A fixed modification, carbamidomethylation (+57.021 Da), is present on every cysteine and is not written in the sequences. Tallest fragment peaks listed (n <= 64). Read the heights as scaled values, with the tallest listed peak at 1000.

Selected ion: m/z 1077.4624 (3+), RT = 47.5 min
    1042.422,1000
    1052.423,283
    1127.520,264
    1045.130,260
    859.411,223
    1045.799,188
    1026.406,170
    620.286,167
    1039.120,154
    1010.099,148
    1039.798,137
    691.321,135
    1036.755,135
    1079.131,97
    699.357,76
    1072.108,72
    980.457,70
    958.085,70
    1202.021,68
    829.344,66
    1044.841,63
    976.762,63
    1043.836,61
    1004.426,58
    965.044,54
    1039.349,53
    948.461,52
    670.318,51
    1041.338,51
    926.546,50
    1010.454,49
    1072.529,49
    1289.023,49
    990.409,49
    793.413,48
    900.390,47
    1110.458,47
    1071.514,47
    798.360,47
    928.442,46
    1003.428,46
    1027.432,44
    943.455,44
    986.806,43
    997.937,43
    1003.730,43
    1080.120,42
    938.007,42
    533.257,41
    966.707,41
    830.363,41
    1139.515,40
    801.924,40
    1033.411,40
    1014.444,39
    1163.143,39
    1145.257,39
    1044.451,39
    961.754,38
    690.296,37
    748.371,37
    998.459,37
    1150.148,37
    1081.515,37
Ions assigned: y5 at 533.257, y6 at 620.286, y7 at 691.321, b8 at 829.344, y9 at 859.411, b9 at 900.390, y10-H3PO4 at 928.442, y19-H3PO4 2+ at 1003.428, b10 at 1014.444, y10 at 1026.406, y19 2+ at 1052.423, b11 at 1127.520
Proposed sequence: VEGSPTEEANLPTELQDNS(ph)LS(ph)PAASEAGEK
How sure: 0.70
Other possibilities: VEGSPTEEANLPT(ph)ELQDNSLS(ph)PAASEAGEK, 0.20
Source protein: Lipopolysaccharide-responsive and beige-like anchor protein (LRBA, P50851); Location: 1115-1144; Species: Homo sapiens; Neutral mass: 3229.365 Da

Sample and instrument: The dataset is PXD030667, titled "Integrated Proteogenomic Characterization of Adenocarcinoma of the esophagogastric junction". Sample from Homo sapiens. Tissue ground in liquid nitrogen, Triton X-100 lysis, TCA precipitation, trypsin digestion; IMAC phosphopeptide enrichment for phosphoproteome; nanoElute nanoLC on 25 cm C18 column, timsTOF Pro in PASEF mode. The peptides come from proteins digested with trypsin.